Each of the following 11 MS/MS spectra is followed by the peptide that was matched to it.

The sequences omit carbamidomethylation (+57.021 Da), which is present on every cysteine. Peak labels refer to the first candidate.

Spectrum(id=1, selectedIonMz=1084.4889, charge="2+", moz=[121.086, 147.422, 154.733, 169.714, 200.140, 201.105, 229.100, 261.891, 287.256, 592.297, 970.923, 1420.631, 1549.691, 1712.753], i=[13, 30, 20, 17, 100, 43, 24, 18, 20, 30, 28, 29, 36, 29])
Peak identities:
200.140 a2
201.105 int. PM-CO
229.100 int. PM
592.297 y5
970.923 y16 2+
1420.631 y12
1549.691 y13
1712.753 y14
Call: NIPMYEDDEEVQITTENK
Confidence in the match: 90%
Elemental formula: C91H142N22O37S
Precursor error: +0.3 ppm
Bonds covered: 5 of 17
Protein match: X-ray repair cross-complementing protein 6-like (LOC113494785, A0A7E5VL89)

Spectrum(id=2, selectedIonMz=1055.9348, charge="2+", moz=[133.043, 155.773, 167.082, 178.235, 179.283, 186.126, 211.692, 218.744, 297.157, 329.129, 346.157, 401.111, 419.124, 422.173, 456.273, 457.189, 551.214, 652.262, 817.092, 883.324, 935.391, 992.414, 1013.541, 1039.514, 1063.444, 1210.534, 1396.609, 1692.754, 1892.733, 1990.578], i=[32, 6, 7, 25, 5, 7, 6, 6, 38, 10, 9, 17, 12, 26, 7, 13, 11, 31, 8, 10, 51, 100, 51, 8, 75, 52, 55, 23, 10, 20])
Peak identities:
133.043 imm(C(cam))
297.157 int. PAQ
329.129 int. CPA
401.111 b3-H2O
419.124 b3
422.173 y3
457.189 int. CPAQ
551.214 y4
652.262 y5
935.391 y7
992.414 y8
1063.444 y9
1210.534 y10
1396.609 y11
1692.754 y14
Call: EECPAQWFAGPWTECDK
Confidence in the match: 99%
Elemental formula: C93H127N23O30S2
Precursor error: -0.5 ppm
Bonds covered: 9 of 16
Protein match: Hemolin (LOC113507179, A0A7E5WY89)

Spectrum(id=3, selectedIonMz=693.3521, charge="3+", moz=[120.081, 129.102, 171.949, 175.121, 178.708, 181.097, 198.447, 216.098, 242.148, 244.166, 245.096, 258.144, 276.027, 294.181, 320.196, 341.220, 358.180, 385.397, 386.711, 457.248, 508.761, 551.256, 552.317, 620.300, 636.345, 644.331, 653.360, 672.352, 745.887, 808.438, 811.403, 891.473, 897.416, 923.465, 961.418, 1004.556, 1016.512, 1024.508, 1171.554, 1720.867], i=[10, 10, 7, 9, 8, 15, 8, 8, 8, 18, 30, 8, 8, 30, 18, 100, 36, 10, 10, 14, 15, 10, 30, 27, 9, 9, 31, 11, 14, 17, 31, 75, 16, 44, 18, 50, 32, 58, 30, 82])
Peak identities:
129.102 y1-H2O
181.097 b2-CH4SO
244.166 y2
245.096 b2
294.181 b3-CH4SO
341.220 y3
358.180 b3
386.711 y7-H2O 2+
457.248 b4
552.317 y5
653.360 y6
745.887 y14 2+
811.403 y15 2+
891.473 y8
897.416 b9-CH4SO
961.418 b9
1004.556 y9
1720.867 y16
Call: M(ox)PIVMSDGNIITHTPNPPK
Confidence in the match: 99%
Elemental formula: C90H148N24O28S2
Precursor error: +0.4 ppm
Bonds covered: 11 of 18

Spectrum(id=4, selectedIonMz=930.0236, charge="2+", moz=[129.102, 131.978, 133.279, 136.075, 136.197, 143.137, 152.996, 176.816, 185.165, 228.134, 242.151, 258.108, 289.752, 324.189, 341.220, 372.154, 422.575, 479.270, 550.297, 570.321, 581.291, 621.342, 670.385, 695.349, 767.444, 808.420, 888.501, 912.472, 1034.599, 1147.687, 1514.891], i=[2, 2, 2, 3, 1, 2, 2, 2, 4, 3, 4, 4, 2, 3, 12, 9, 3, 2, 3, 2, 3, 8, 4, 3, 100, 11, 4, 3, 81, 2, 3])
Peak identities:
129.102 y1-H2O
228.134 int. VQ
242.151 b2
258.108 int. QE
341.220 b3
372.154 int. QEN
581.291 b5-NH3
670.385 y8
767.444 y9
808.420 b7-NH3
1034.599 y12
1147.687 y13
Call: QLVQENIPGLPPGGGLAAK
Confidence in the match: 90%
Elemental formula: C83H139N23O25
Precursor error: +0.8 ppm
Bonds covered: 6 of 18

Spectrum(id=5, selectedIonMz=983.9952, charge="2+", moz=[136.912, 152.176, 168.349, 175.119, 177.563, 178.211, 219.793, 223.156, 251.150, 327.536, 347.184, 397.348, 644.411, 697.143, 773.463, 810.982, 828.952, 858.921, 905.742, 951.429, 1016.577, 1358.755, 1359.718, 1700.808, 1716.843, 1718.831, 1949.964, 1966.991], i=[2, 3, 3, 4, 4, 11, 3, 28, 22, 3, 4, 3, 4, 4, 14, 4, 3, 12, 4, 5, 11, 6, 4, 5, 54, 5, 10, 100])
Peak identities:
175.119 y1
223.156 a2
251.150 b2
347.184 b3-H2O
644.411 y6
773.463 y7
858.921 y15 2+
951.429 b8
1016.577 y9
1716.843 y15
1966.991 parent
Call: HINEDENVKDEVVSAIR
Confidence in the match: 90%
Elemental formula: C82H135N25O31
Precursor error: +0.1 ppm
Bonds covered: 5 of 16
Protein match: Uncharacterized protein LOC113498898 isoform X1 (LOC113498898, A0A7E5W2X2)

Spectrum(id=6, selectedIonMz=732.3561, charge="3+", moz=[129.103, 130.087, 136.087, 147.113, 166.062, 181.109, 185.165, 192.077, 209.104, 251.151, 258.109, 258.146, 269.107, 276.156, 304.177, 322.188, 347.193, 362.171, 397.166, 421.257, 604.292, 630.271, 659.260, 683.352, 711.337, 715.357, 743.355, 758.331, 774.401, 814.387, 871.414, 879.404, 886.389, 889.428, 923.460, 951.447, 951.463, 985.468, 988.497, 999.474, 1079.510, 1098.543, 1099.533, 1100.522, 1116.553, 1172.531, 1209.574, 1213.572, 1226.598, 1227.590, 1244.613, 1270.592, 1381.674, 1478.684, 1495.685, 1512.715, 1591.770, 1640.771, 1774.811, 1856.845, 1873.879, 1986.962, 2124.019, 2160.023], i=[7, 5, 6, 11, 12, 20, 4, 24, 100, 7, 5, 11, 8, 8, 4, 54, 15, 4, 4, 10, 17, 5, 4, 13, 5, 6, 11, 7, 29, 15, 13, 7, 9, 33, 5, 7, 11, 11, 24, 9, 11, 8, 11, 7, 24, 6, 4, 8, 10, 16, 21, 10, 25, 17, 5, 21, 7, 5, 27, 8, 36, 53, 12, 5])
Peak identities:
129.103 y1-H2O
130.087 y1-NH3
147.113 y1
181.109 a2
209.104 b2
251.151 int. HL
258.109 int. QE
258.146 y2-H2O
269.107 int. MH
276.156 y2
304.177 b3-H2O
322.188 b3
347.193 y3
362.171 int. VFD
397.166 int. MHQ
421.257 b4
604.292 y5
683.352 b6
711.337 b12 2+
774.401 y7
814.387 b7
871.414 y8-H2O
889.428 y8
923.460 a8
951.447 b8
985.468 y17-NH3 2+
988.497 y9
1079.510 b9
1098.543 y10-H2O
1099.533 y10-NH3
1116.553 y10
1226.598 y11-H2O
1227.590 y11-NH3
1244.613 y11
1381.674 y12
1478.684 b13
1495.685 y13-NH3
1512.715 y13
1591.770 b14
1774.811 y15
1856.845 y16-NH3
1873.879 y16
1986.962 y17
2124.019 y18
Call: AHLVFDMHQQVDGLQEAEK
Confidence in the match: 99%
Elemental formula: C95H147N27O31S
Precursor error: -0.6 ppm
Bonds covered: 16 of 18

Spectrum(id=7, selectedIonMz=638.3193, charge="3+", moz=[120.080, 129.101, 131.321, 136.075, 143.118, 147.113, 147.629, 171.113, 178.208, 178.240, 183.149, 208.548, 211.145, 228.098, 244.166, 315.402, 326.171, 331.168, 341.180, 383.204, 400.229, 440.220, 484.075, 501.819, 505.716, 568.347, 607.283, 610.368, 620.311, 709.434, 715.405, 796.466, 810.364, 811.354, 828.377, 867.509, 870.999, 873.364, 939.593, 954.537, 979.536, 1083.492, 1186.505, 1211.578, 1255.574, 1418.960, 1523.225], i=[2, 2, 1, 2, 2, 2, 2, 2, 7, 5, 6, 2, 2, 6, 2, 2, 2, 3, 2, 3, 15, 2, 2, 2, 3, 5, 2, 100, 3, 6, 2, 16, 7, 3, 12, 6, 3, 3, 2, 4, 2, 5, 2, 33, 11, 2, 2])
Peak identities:
183.149 int. PL-CO
211.145 int. PL
326.171 int. PLD
383.204 y3-NH3
400.229 y3
610.368 y5
709.434 y6
796.466 y7
810.364 b8-H2O
811.354 b8-NH3
828.377 b8
867.509 y8
954.537 y9
1186.505 b12-H2O
Call: QESPLDGTMSASVPIPQR
Confidence in the match: 90%
Elemental formula: C80H133N23O29S
Precursor error: +0.0 ppm
Bonds covered: 7 of 17
Protein match: CREB3 regulatory factor-like (LOC113498297, A0A7E5W0F1)

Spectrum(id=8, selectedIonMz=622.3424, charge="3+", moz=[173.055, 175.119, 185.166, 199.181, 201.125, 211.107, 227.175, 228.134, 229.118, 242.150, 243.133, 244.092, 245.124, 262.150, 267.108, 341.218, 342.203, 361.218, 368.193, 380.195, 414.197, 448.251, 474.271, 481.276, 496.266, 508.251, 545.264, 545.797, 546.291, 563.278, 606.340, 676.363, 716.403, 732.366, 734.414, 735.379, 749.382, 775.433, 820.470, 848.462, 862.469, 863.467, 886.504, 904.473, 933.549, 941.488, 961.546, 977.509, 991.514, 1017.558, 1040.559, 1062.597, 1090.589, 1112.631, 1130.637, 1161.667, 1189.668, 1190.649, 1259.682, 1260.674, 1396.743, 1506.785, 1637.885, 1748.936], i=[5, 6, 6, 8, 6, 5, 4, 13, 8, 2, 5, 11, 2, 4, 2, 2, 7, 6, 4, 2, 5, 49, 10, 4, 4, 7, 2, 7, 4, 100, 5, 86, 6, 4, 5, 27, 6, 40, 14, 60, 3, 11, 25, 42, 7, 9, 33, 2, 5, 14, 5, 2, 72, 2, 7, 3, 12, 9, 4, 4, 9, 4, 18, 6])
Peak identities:
175.119 y1
199.181 int. LL-CO
201.125 int. EV-CO
211.107 b2-NH3
227.175 int. LL
228.134 b2
229.118 int. EV
242.150 int. QI
243.133 int. EL
245.124 y2-NH3
262.150 y2
267.108 int. HE
341.218 b3
342.203 int. LEV
361.218 y3
368.193 b6 2+
380.195 int. HEL
448.251 y4
481.276 b8 2+
508.251 int. IQHE
545.264 y5-H2O
545.797 b9 2+
563.278 y5
606.340 b5
676.363 y6
735.379 b6
775.433 y7
820.470 a7
848.462 b7
904.473 y8
933.549 a8
961.546 b8
1017.558 y9
1062.597 a9
1090.589 b9
1112.631 y10-H2O
1130.637 y10
1161.667 a10
1189.668 b10
1259.682 y11
1396.743 y12
1506.785 y13-H2O
1637.885 y14
Call: VQIQHELLEVIDSVSR
Confidence in the match: 99%
Elemental formula: C81H137N23O27
Precursor error: -0.0 ppm
Bonds covered: 14 of 15
Protein match: Exocyst complex component Sec8 (LOC113495324, A0A7E5VNP9)

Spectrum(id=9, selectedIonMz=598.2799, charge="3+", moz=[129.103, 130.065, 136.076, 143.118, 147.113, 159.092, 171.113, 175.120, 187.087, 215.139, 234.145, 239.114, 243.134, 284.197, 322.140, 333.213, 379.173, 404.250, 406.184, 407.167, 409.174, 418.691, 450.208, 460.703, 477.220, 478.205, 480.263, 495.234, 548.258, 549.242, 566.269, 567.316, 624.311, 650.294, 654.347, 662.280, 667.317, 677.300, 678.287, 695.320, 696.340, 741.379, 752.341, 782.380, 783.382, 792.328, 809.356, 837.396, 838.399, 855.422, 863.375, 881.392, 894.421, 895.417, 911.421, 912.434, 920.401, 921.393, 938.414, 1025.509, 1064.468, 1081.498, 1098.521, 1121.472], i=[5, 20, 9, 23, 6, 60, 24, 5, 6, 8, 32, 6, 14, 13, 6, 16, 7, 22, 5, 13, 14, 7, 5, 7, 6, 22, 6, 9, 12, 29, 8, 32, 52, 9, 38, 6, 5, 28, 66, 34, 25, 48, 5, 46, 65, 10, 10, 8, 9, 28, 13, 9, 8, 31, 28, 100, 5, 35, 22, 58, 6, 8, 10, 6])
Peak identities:
129.103 y1-H2O
136.076 imm(Y)
143.118 int. AV-CO
147.113 y1
159.092 imm(W)
171.113 int. AV
234.145 y2
239.114 b5-H2O 2+
322.140 int. SYA
333.213 y3
404.250 y4
406.184 b4-H2O
407.167 b4-NH3
409.174 int. SSYA
460.703 b9-H2O 2+
477.220 b5-H2O
478.205 b5-NH3
495.234 b5
548.258 b6-H2O
549.242 b6-NH3
566.269 b6
567.316 y5
654.347 y6
677.300 b7-H2O
678.287 b7-NH3
741.379 y7
838.399 y8-NH3
855.422 y8
863.375 b8-H2O
881.392 b8
895.417 y9-NH3
920.401 b9-H2O
921.393 b9-NH3
938.414 b9
1081.498 y10-NH3
1098.521 y10
1121.472 b11-H2O
Call: QGTHAAEWGNSSYAVSK
Confidence in the match: 99%
Elemental formula: C77H113N23O27
Precursor error: +0.1 ppm
Bonds covered: 12 of 16
Protein match: carbonyl reductase (NADPH) (LOC113497936, A0A7E5VYY2)

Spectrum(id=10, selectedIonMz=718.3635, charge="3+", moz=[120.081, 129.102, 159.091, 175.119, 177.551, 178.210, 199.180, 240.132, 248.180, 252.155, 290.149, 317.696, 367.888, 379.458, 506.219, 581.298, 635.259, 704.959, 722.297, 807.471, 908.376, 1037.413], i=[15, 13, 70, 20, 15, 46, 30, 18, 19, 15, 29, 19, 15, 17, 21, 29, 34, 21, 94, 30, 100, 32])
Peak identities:
159.091 imm(W)
175.119 y1
199.180 a2
290.149 y2
506.219 y4
635.259 y5
722.297 y6
807.471 b8
908.376 y7
1037.413 y8
Call: LIGPPDTLPVLEWSETDDR
Confidence in the match: 90%
Elemental formula: C96H149N23O33
Precursor error: -0.1 ppm
Bonds covered: 8 of 18
Protein match: Vacuolar protein sorting-associated protein 8 homolog (LOC113495712, A0A7E5VQ46)

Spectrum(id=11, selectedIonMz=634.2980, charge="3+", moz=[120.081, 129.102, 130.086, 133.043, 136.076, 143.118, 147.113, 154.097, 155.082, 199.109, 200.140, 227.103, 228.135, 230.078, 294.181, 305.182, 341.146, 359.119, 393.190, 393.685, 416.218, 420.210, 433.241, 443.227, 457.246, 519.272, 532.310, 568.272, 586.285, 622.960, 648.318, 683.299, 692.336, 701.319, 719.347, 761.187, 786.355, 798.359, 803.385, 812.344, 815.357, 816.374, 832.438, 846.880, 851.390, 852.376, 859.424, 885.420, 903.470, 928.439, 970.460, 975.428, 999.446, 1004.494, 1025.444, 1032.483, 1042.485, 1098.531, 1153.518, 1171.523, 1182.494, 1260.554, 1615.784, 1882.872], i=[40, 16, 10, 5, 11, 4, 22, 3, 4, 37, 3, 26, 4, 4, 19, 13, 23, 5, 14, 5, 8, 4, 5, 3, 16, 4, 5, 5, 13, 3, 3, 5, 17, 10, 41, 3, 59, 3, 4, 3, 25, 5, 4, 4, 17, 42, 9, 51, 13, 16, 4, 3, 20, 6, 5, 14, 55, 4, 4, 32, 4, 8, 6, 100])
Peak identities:
120.081 imm(F)
129.102 y1-H2O
130.086 y1-NH3
133.043 imm(C(cam))
147.113 y1
305.182 y3
393.190 b7-H2O 2+
393.685 b7-NH3 2+
416.218 y4-NH3
433.241 y4
532.310 y5
692.336 y6
786.355 b7-NH3
803.385 b7
851.390 y14 2+
852.376 y7
885.420 b8-NH3
999.446 y8
1032.483 b9-NH3
Call: QAANRFDVFCCVQGTK
Confidence in the match: 99%
Elemental formula: C80H125N25O25S2
Precursor error: +0.1 ppm
Bonds covered: 9 of 15
Protein match: NPC intracellular cholesterol transporter 1 isoform X1 (LOC113497190, A0A7E5VWB4)

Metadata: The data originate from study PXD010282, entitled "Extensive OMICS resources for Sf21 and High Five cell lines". Species in the dataset: Spodoptera frugiperda and Trichoplusia ni. Proteins were proteolysed with trypsin. Where isotope peaks gave a fragment's charge, it was converted to its singly charged m/z.